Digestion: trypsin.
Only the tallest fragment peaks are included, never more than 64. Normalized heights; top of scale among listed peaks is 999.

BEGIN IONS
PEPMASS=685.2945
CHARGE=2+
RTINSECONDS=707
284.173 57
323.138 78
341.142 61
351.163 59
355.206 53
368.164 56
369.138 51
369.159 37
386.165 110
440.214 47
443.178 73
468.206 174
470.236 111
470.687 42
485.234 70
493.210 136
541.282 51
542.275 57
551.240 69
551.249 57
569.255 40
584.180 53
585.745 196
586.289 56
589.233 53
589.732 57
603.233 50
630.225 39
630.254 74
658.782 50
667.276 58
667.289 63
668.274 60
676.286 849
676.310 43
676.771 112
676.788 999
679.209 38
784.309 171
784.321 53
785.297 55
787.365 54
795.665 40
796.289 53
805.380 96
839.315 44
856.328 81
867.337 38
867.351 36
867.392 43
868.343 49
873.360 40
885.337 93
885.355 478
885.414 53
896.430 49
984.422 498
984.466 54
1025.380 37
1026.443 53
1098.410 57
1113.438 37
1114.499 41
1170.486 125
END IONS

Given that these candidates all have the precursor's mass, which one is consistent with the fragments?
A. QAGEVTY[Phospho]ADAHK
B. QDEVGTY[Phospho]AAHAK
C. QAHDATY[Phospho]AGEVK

A, QAGEVTY[Phospho]ADAHK.

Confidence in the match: near certain, 99%
Labelled peaks:
284.173,y2
355.206,y3
369.138,b4-17
386.165,b4
443.178,y7(2+)
468.206,b5-17
470.236,y4
485.234,b5
541.282,y5
569.255,b6-17
585.745,y10(2+)
586.289,b6
603.233,b11-18(2+)
676.286,precursor-18(2+)
676.771,precursor-17(2+)
676.788,precursor-18(2+) iso1
784.309,y6
867.337,y7-18
885.355,y7
984.422,y8
1170.486,y10